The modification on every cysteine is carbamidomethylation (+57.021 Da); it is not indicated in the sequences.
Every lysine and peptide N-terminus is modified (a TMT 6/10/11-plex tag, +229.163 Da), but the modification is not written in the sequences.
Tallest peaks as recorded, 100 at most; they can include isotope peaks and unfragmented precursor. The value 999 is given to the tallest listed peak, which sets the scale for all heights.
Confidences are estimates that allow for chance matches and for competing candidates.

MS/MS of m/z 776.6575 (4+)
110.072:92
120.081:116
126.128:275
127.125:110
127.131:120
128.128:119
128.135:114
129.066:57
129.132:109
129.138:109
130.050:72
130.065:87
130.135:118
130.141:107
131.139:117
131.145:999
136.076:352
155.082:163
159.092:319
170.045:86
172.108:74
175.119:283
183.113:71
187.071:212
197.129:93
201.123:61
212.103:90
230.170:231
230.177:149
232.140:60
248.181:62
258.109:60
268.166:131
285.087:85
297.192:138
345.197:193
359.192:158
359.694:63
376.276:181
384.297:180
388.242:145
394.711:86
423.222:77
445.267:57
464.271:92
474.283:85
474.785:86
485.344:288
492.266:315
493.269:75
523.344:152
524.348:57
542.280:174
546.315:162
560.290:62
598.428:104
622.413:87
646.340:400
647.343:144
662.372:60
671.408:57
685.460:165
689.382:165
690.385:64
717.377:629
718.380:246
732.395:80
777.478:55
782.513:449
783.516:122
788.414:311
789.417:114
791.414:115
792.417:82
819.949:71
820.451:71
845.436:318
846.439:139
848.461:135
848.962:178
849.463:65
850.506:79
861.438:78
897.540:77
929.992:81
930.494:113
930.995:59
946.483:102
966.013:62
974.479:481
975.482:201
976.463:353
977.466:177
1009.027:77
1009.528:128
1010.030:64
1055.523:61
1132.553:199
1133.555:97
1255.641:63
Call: DFPGAAGEISAYGPGLVSIAVVQDGDGRR (0.99)
Mods: only the fixed ones
Molecular formula: C133[13C]4H216N37[15N]O44
Mass error: +2.3 ppm
Share of listed intensity explained: 60%
Backbone bonds with an ion: 14 of 28
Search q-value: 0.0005
Source protein: Band 4.1-like protein 2 (EPB41L2, O43491)
Annotation: 175.119 y1 +R, 388.242 y3 +GR, 560.290 y5 +GD, 819.949 y16^2, 848.461 y17^2 +G, 929.992 y18^2 +Y, 1009.027 y20^2 +SA, 345.197 b1 +D, 492.266 b2 +F, 646.340 b4 +PG, 717.377 b5 +A, 788.414 b6 +A, 845.436 b7 +G, 974.479 b8 +E, 542.280 y5-18, 1055.523 y10-17, 1255.641 y12-17, 464.271 a2, 689.382 a5, 946.483 a8, 212.103 internal-GPG, 258.109 internal-AGE, 268.166 internal-PGL, 120.081 Imm-F, 136.076 Imm-Y, 230.170 intact tag, 126.128 reporter ion, 127.125 reporter ion, 127.131 reporter ion, 128.128 reporter ion, 128.135 reporter ion, 129.132 reporter ion, 129.138 reporter ion, 130.135 reporter ion, 130.141 reporter ion, 131.139 reporter ion, 131.145 reporter ion, 493.269 b2 13C, 647.343 b4 13C, 690.385 a5 13C, 718.380 b5 13C, 789.417 b6 13C, 820.451 y16^2 13C, 846.439 b7 13C, 848.962 y17^2 13C, 849.463 y17^2 13C2, 930.494 y18^2 13C, 930.995 y18^2 13C2, 975.482 b8 13C, 1009.528 y20^2 13C, 1010.030 y20^2 13C2

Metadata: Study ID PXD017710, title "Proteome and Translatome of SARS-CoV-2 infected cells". organism=Homo sapiens. Recorded for this sample: run type: fraction series; material: cells; fraction: 5. Peptides were generated by digestion with trypsin. Instrument = Q Exactive HF; fragmentation = HCD.